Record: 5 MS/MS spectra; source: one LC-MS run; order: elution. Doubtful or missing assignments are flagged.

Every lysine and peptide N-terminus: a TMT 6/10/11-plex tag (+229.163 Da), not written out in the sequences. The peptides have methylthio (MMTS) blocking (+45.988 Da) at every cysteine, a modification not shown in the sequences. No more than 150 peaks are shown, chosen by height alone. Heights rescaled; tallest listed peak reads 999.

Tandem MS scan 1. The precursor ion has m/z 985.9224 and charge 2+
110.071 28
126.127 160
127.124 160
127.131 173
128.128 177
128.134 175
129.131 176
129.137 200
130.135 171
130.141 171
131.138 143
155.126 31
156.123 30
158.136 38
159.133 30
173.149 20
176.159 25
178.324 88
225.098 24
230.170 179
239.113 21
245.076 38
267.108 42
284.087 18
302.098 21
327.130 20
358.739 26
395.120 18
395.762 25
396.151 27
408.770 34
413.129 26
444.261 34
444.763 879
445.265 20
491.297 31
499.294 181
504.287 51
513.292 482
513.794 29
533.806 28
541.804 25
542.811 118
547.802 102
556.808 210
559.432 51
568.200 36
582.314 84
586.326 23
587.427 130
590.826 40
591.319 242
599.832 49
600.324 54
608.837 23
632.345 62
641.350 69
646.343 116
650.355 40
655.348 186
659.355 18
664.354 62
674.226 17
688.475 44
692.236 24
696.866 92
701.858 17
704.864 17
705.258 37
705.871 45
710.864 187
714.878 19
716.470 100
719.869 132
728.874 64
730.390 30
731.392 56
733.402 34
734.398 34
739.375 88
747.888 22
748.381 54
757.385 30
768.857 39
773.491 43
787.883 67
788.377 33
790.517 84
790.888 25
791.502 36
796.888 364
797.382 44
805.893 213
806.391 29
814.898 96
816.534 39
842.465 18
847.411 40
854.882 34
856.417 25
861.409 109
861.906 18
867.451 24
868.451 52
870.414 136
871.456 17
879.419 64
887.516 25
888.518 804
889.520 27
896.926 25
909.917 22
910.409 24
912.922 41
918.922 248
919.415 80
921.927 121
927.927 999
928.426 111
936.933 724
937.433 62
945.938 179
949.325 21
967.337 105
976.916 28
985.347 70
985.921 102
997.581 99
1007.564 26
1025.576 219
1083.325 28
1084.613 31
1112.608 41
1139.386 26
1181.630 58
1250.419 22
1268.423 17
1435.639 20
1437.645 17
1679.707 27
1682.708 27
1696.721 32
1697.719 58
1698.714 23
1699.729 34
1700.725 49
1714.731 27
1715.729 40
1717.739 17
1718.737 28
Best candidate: KEGDHSS(+79.97)QEGDED (0.99)
Chemical formula: C70[13C]8H122N19[15N]2O36P | Protein: Histidine-rich calcium-binding protein (Hrc, Q9WVE4) | Species: Mus musculus | Observed mass: 1969.830 Da
Peak annotations: 888.518 b4, 936.933 parent-H3PO4++, 591.319 b7-H3PO4++, 1025.576 b5, 805.893 b11-H3PO4++, 556.808 b6++, 129.137 reporter ion, 655.348 b8-H3PO4++, 230.170 cleaved tag, 128.128 reporter ion, 129.131 reporter ion, 128.134 reporter ion, 127.131 reporter ion, 130.135 reporter ion, 130.141 reporter ion, 126.127 reporter ion, 127.124 reporter ion, 131.138 reporter ion, 870.414 b12-H3PO4++, 719.869 b9-H3PO4++, 587.427 b1, 547.802 b6-H2O++, 985.921 parent++, 716.470 b2, 997.581 a5, 937.433 parent-H3PO4++ isotope, 1181.630 b7-H3PO4, 748.381 b10-H3PO4++, 559.432 a1, 688.475 a2, 773.491 b3, 1112.608 b6, 768.857 b9++, 245.076 y2-H2O, 854.882 b11++, 1084.613 a6, 806.391 b11-H3PO4++ isotope, 110.071 Imm-H, 1083.325 y9, 976.916 parent-H2O++, 889.520 b4 isotope, 1007.564 b5-H2O, 692.236 y6, 302.098 internal EGD, 284.087 internal EGD-H2O, 674.226 y6-H2O

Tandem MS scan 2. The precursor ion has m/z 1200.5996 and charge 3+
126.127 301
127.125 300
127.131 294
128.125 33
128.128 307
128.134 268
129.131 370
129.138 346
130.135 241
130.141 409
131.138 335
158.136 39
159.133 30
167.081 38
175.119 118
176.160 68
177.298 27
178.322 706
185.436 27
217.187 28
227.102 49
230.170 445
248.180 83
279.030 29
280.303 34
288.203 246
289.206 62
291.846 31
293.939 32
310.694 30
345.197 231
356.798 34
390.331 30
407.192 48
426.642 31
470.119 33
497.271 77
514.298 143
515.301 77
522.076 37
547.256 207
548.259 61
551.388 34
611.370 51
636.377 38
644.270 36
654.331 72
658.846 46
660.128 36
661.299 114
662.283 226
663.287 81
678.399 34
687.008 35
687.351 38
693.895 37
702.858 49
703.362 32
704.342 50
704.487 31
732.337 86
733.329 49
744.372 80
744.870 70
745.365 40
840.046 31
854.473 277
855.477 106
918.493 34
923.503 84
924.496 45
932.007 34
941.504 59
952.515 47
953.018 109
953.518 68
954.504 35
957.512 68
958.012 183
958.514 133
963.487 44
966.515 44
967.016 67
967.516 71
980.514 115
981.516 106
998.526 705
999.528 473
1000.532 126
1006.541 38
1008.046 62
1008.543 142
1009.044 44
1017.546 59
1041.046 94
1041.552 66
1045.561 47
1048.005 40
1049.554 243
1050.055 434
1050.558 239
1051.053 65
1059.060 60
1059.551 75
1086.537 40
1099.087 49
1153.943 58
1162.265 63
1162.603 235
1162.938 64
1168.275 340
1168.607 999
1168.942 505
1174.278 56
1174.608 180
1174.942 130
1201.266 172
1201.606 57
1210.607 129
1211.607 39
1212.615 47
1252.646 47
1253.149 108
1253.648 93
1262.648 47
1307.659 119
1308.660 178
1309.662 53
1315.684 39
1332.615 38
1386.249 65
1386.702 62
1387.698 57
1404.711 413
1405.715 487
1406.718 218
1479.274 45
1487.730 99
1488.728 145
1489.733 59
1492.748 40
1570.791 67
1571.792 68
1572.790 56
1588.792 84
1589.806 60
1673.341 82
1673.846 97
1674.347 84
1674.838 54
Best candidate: N(+0.98)S(+79.97)DNAPEKGNKSPSPPPDGSPAATPEIR at M+1 (0.50) or NSDNAPEKGNKS(+79.97)PSPPPDGSPAATPEIR at M+2 (0.20) or NSDNAPEKGNKSPS(+79.97)PPPDGSPAATPEIR at M+2 (0.15)
Protein: Bridging integrator 1 (Bin1, A0AAQ4VMS1) | Species: Mus musculus | Observed mass: 3598.777 Da (M+1 peak)
Peak annotations for the first candidate: 998.526 y10, 1405.715 y14 isotope, 999.528 y10 isotope, 230.170 cleaved tag, 1404.711 y14, 130.141 reporter ion, 129.131 reporter ion, 129.138 reporter ion, 131.138 reporter ion, 128.128 reporter ion, 126.127 reporter ion, 127.125 reporter ion, 127.131 reporter ion, 854.473 y8, 128.134 reporter ion, 288.203 y2, 130.135 reporter ion, 345.197 b1, 1406.718 y14 2nd isotope, 1308.660 y13 isotope, 514.298 y4, 1008.543 y18-H2O++ isotope, 1210.607 y12, 1000.532 y10 2nd isotope, 1307.659 y13, 175.119 y1, 980.514 y10-H2O, 981.516 y10-H2O isotope, 855.477 y8 isotope, 1588.792 y16, 497.271 y4-NH3, 515.301 y4 isotope, 654.331 y13++, 1571.792 y16-H2O isotope, 1570.791 y16-H2O, 1008.046 y18-H2O++, 289.206 y2 isotope, 1386.702 y14-H2O, 1589.806 y16 isotope, 941.504 y9, 1387.698 y14-H2O isotope, 1572.790 y16-H2O 2nd isotope, 1309.662 y13 2nd isotope, 702.858 y14++, 407.192 internal PPPD, 1212.615 y12 2nd isotope, 1009.044 y18-H2O++ 2nd isotope, 1211.607 y12 isotope, 128.125 reporter ion, 703.362 y14++ isotope

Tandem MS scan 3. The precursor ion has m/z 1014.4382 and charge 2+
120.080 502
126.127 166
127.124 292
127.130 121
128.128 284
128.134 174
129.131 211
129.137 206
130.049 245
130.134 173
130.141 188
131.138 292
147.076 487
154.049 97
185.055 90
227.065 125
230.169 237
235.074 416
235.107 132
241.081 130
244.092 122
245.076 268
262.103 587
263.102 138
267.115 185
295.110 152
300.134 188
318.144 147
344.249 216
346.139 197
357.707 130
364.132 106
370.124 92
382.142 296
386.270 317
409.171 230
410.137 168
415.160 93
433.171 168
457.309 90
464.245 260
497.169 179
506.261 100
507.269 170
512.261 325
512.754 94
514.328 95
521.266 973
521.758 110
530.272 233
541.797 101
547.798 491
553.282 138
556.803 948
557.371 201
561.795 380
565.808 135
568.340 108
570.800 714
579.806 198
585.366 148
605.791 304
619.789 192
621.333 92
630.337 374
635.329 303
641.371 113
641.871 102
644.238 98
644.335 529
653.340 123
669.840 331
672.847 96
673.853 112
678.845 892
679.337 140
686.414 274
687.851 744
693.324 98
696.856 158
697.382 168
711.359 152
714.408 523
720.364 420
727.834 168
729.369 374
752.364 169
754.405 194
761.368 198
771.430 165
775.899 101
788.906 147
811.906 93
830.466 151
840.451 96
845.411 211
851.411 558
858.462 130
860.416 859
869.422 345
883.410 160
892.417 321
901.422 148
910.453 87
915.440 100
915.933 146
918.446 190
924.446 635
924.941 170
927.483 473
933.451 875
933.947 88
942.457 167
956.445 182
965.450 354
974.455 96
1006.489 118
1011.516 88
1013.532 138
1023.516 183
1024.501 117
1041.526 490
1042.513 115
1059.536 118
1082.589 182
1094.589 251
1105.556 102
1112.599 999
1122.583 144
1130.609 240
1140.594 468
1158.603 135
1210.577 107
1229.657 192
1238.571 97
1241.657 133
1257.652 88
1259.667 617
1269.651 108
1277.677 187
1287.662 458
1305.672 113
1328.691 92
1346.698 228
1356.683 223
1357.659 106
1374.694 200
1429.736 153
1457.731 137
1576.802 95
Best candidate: RAGAEGSS(+79.97)NVFSM(+15.99)FDQ (0.95)
Chemical formula: C79[13C]4H128N22[15N]O32PS | Protein: Myosin regulatory light chain 11 (Myl11, P97457) | Species: Mus musculus | Observed mass: 2026.862 Da
Peak annotations: 521.266 b9-H3PO4++, 687.851 b12-H3PO4++, 570.800 b10-H3PO4++, 262.103 y2, 644.335 b11-H3PO4++, 714.408 b5, 120.080 Imm-F, 1041.526 b9-H3PO4, 147.076 y1, 927.483 b8-H3PO4, 1140.594 b10-H3PO4, 1287.662 b11-H3PO4, 965.450 parent-H3PO4++, 892.417 b15-H3PO4++, 386.270 b1, 382.142 internal FSM(+15.99), 131.138 reporter ion, 127.124 reporter ion, 128.128 reporter ion, 686.414 a5, 245.076 y2-NH3, 464.245 b8-H3PO4++, 230.169 cleaved tag, 409.171 y3, 129.131 reporter ion, 129.137 reporter ion, 557.371 a4, 1374.694 b12-H3PO4, 761.368 b13-H3PO4++, 754.405 b6-NH3, 619.789 b10++, 130.141 reporter ion, 497.169 internal SM(+15.99)FD, 128.134 reporter ion, 130.134 reporter ion, 697.382 b5-NH3, 727.834 b12-H2O++, 410.137 internal M(+15.99)FD, 126.127 reporter ion, 771.430 b6, 830.466 a7, 585.366 b4, 858.462 b7, 244.092 y2-H2O, 127.130 reporter ion, 568.340 b4-NH3, 1210.577 a10, 364.132 internal FSM(+15.99)-H2O, 693.324 b11++, 1238.571 b10, 840.451 b7-H2O, 514.328 b3, 457.309 b2

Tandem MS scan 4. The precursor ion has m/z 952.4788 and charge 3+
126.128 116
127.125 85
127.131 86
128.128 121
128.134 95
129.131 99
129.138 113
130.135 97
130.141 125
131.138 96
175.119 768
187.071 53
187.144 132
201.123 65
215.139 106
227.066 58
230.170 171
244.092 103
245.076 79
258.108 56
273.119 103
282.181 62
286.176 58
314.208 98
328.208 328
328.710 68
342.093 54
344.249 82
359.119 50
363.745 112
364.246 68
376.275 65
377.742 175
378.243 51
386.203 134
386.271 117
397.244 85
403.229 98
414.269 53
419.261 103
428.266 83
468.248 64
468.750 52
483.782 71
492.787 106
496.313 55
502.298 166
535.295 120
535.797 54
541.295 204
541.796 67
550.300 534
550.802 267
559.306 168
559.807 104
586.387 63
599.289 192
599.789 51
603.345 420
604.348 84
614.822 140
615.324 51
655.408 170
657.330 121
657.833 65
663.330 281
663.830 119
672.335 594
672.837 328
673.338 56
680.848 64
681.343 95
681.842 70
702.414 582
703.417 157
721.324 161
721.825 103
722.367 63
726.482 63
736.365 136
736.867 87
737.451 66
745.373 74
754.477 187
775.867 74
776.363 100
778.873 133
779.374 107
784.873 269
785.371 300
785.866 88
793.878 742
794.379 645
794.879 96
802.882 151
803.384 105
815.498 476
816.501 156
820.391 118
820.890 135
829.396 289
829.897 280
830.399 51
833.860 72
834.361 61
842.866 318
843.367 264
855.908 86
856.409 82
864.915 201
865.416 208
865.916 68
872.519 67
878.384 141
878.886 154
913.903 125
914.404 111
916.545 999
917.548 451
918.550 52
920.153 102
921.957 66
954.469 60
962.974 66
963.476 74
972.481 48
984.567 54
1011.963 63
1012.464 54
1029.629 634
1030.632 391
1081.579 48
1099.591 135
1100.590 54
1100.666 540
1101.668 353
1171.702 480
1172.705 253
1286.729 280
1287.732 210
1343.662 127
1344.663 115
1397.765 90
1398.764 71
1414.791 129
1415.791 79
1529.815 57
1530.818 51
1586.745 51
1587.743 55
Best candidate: RLSS(+79.97)VTEDEDQDAALTIVTVLDR (0.95)
Chemical formula: C114[13C]4H201N31[15N]O47P | Protein: Caveolae-associated protein 4 (Cavin4, A2AMM0) | Species: Mus musculus | Observed mass: 2854.415 Da
Peak annotations: 916.545 y8, 175.119 y1, 793.878 b12-H3PO4++, 794.379 b12-H3PO4++ isotope, 1029.629 y9, 672.335 b10-H3PO4++, 702.414 y6, 1100.666 y10, 550.300 b8-H3PO4++, 1171.702 y11, 815.498 y7, 917.548 y8 isotope, 603.345 y5, 1030.632 y9 isotope, 1101.668 y10 isotope, 328.208 b4-H3PO4++, 672.837 b10-H3PO4++ isotope, 842.866 b12++, 829.396 b13-H3PO4++, 1286.729 y12, 829.897 b13-H3PO4++ isotope, 550.802 b8-H3PO4++ isotope, 843.367 b12++ isotope, 1172.705 y11 isotope, 1287.732 y12 isotope, 865.416 b14-H3PO4++ isotope, 864.915 b14-H3PO4++, 599.289 b8++, 754.477 b5-H3PO4, 377.742 b5-H3PO4++, 230.170 cleaved tag, 655.408 b4-H3PO4, 502.298 y4, 721.324 b10++, 703.417 y6 isotope, 816.501 y7 isotope, 878.886 b13++ isotope, 878.384 b13++, 614.822 b9-H3PO4++, 736.365 b4-NH3, 1099.591 b8-H3PO4, 386.203 y3-NH3, 187.144 internal LT-CO, 1414.791 y13, 1343.662 b10-H3PO4, 913.903 b14++, 130.141 reporter ion, 128.128 reporter ion, 386.271 b1, 126.128 reporter ion, 1344.663 b10-H3PO4 isotope, 129.138 reporter ion, 914.404 b14++ isotope, 492.787 b7-H3PO4++, 215.139 internal LT, 721.825 b10++ isotope, 244.092 internal DQ, 273.119 y2-NH3, 129.131 reporter ion, 314.208 internal TIV, 403.229 y3, 130.135 reporter ion, 794.879 b12-H3PO4++ 2nd isotope, 131.138 reporter ion, 128.134 reporter ion, 1397.765 y13-NH3, 127.131 reporter ion, 127.125 reporter ion, 604.348 y5 isotope, 428.266 b6-H3PO4++, 1415.791 y13 isotope, 245.076 internal ED, 833.860 b12-H2O++, 1398.764 y13-NH3 isotope, 865.916 b14-H3PO4++ 2nd isotope, 328.710 b4-H3PO4++ isotope, 201.123 internal LS, 468.248 b6-H2O++, 586.387 b3, 834.361 b12-H2O++ isotope, 227.066 internal ED-H2O, 286.176 internal ALT, 1529.815 y14, 673.338 b10-H3PO4++ 2nd isotope, 258.108 internal DAA, 1587.743 b12-H3PO4 isotope, 984.567 b7-H3PO4, 1100.590 b8-H3PO4 isotope, 187.071 internal DA, 468.750 b6-H2O++ isotope, 918.550 y8 2nd isotope, 615.324 b9-H3PO4++ isotope, 1530.818 y14 isotope, 830.399 b13-H3PO4++ 2nd isotope, 599.789 b8++ isotope, 1586.745 b12-H3PO4, 378.243 b5-H3PO4++ isotope, 359.119 internal DQD

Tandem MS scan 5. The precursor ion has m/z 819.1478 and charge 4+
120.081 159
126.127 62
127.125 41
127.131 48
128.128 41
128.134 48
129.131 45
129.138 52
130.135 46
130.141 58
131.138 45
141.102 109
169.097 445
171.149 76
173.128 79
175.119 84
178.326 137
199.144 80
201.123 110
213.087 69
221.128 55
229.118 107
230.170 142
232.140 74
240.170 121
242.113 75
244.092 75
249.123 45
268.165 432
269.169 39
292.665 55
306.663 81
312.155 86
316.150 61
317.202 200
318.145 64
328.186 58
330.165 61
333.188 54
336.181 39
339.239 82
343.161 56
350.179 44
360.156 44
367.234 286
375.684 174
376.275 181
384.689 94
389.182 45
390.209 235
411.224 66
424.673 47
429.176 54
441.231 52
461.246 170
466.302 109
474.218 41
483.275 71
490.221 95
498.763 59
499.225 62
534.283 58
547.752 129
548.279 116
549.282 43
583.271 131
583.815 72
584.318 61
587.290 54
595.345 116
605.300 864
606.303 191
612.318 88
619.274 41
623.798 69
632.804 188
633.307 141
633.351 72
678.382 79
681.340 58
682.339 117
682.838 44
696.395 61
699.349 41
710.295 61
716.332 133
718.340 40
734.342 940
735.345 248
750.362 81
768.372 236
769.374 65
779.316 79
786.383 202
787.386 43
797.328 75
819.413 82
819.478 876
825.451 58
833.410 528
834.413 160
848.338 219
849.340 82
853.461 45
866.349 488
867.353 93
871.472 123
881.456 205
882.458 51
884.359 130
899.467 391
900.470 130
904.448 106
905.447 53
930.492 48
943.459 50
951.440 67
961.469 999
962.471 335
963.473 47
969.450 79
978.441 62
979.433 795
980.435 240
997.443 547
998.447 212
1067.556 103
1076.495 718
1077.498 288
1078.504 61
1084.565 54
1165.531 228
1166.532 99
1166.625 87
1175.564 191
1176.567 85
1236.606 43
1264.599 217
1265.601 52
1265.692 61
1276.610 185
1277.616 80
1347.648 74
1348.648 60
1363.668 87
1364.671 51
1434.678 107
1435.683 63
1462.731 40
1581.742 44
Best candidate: SPSQSSLPAVVVET(+79.97)FSATVN(+0.98)GAVEGSAGTGR at M+1 (0.90)
Chemical formula: C133[13C]4H224N36[15N]O53P | Protein: Bridging integrator 1 (Bin1, A0A3Q4EBK4) | Species: Mus musculus | Observed mass: 3272.562 Da (M+1 peak)
Peak annotations: 961.469 y11, 734.342 y8, 605.300 y7, 1076.495 y12, 833.410 y9, 169.097 internal PA, 268.165 internal PAV, 899.467 b7-NH3, 962.471 y11 isotope, 1077.498 y12 isotope, 367.234 internal PAVV, 735.345 y8 isotope, 390.209 y4, 786.383 b6-NH3, 317.202 b1, 1175.564 y13, 606.303 y7 isotope, 1276.610 y14, 461.246 y5, 834.413 y9 isotope, 120.081 Imm-F, 230.170 cleaved tag, 716.332 y8-H2O, 900.470 b7-NH3 isotope, 595.345 internal PAVVVE, 548.279 y6, 201.123 internal SL, 466.302 internal PAVVV, 141.102 internal PA-CO, 229.118 internal VE, 1434.678 y16, 904.448 y10, 1067.556 b9-NH3, 612.318 b4-NH3, 1166.625 b10-NH3, 1176.567 y13 isotope, 175.119 y1, 1277.616 y14 isotope, 199.144 internal VV, 173.128 internal SL-CO, 171.149 internal VV-CO, 244.092 internal N(+0.98)GA, 1347.648 y15, 232.140 y2, 483.275 b3-H2O, 1435.683 y16 isotope, 126.127 reporter ion, 316.150 internal TVN(+0.98), 1265.692 b11-NH3, 1078.504 y12 2nd isotope, 1348.648 y15 isotope, 130.141 reporter ion, 328.186 internal VVE, 343.161 internal VN(+0.98)GA, 587.290 y7-H2O, 333.188 y3, 905.447 y10 isotope, 129.138 reporter ion, 943.459 y11-H2O, 127.131 reporter ion, 128.134 reporter ion, 963.473 y11 2nd isotope, 130.135 reporter ion, 131.138 reporter ion, 129.131 reporter ion, 1581.742 y17, 549.282 y6 isotope, 787.386 b6-NH3 isotope, 699.349 b5-NH3, 128.128 reporter ion, 127.125 reporter ion, 269.169 internal PAV isotope

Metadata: The sample was sourced from Mus musculus. The peptides result from digestion with trypsin. Measured on Orbitrap Fusion Lumos.